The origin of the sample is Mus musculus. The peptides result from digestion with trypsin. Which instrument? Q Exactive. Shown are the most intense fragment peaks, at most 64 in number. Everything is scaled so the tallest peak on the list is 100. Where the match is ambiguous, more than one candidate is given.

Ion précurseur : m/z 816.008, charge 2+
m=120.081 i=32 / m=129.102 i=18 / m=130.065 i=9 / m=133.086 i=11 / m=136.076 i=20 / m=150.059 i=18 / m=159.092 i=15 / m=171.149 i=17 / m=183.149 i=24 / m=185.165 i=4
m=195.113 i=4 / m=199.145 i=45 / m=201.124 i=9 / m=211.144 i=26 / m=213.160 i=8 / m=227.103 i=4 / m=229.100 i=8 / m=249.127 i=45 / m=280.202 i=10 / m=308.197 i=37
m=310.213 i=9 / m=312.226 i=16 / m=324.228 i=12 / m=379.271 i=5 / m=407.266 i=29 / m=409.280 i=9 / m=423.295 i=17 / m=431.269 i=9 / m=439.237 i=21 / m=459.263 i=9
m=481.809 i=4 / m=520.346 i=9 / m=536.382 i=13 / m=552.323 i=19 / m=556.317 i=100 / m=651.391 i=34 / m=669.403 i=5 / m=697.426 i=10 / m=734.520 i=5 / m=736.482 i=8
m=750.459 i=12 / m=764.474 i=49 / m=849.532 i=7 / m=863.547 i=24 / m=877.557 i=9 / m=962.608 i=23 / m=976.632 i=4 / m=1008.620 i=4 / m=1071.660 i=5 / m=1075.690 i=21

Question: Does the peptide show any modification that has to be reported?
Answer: No reportable modification.

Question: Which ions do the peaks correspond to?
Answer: [(556.32, "y5"), (199.15, "b2"), (249.13, "y2"), (308.20, "int LPP"), (651.39, "int PMPILV"), (407.27, "int VLPP"), (863.55, "b8"), (962.61, "b9"), (439.24, "int LPMP"), (1075.69, "b10"), (552.32, "int PMPIL"), (150.06, "y1"), (171.15, "a2"), (423.30, "int PILV"), (312.23, "b3"), (536.38, "int PILVL"), (324.23, "int PIL"), (750.46, "b7"), (310.21, "int VLP"), (409.28, "b4"), (459.26, "y4"), (669.40, "y6")]

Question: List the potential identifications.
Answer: {"VVLPMPILVLPPIVM": "99%"}

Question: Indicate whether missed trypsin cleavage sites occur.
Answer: None.

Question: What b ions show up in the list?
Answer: b2, b3, b4, b7, b8, b9 and b10.

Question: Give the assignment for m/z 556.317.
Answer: It is y5 at m/z 556.317: the last 5 residues (PPIVM), charge 1+.

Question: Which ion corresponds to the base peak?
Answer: Identity of m/z 556.317: y5 - the last 5 residues (PPIVM), charge 1+.